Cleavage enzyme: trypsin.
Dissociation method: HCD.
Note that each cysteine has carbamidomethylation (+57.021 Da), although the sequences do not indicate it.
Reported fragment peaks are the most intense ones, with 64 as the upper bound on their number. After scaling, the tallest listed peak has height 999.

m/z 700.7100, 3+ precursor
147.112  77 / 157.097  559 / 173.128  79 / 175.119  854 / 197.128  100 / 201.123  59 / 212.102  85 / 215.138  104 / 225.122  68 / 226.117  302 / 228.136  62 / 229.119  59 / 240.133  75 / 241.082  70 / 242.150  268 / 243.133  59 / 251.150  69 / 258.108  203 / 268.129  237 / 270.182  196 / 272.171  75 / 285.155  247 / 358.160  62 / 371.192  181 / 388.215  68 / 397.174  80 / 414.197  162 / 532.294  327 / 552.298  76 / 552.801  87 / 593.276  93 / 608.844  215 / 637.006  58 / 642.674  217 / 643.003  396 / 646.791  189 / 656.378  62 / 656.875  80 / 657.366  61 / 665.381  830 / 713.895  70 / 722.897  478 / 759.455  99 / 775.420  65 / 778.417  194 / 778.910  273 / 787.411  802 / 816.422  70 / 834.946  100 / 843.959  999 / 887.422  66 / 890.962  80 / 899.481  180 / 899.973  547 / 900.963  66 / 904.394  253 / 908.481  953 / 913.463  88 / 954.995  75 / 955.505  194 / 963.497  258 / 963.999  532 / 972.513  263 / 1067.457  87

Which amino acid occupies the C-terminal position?
R, arginine.

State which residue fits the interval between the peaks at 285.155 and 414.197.
The interval measures 129.042 and matches glutamate (E), residue mass 129.043.

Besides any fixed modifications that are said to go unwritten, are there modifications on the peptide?
Yes. Present: carbamylation on the N-terminus.

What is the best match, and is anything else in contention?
{"(+43.01)-IQELEDLLAKEKDNSRR": 0.99}

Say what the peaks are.
y1 at 175.119 | y4 at 532.294 | y6 at 775.420 | y6 2+ at 388.215 | y9 2+ at 552.298 | y10 2+ at 608.844 | y11 2+ at 665.381 | y12 2+ at 722.897 | y13 2+ at 787.411 | y14 2+ at 843.959 | y15 2+ at 908.481 | y16 2+ at 972.513 | b1 at 157.097 | b2 at 285.155 | b3 at 414.197 | b16 2+ at 963.497 | y7-NH3 at 887.422 | y11-H2O 2+ at 656.378 | y11-NH3 2+ at 656.875 | y12-H2O 2+ at 713.895 | y13-H2O 2+ at 778.417 | y13-NH3 2+ at 778.910 | y14-H2O 2+ at 834.946 | y15-H2O 2+ at 899.481 | y15-NH3 2+ at 899.973 | y16-NH3 2+ at 963.999 | b2-NH3 at 268.129 | b3-NH3 at 397.174 | b16-NH3 2+ at 954.995 | internal DL-CO at 201.123 | internal EL-CO at 215.138 | internal EL-H2O at 225.122 | internal DL at 229.119 | internal EL at 243.133 | internal QE at 258.108 | internal LED at 358.160 | internal QEL at 371.192 | y9 2+ M+1 at 552.801

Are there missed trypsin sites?
n = 3; after K10, K12 and R16.

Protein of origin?
Lamin-B1 (LMNB1, P20700), residues 321 to 337.

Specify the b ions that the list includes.
b1, b2, b3 and b16.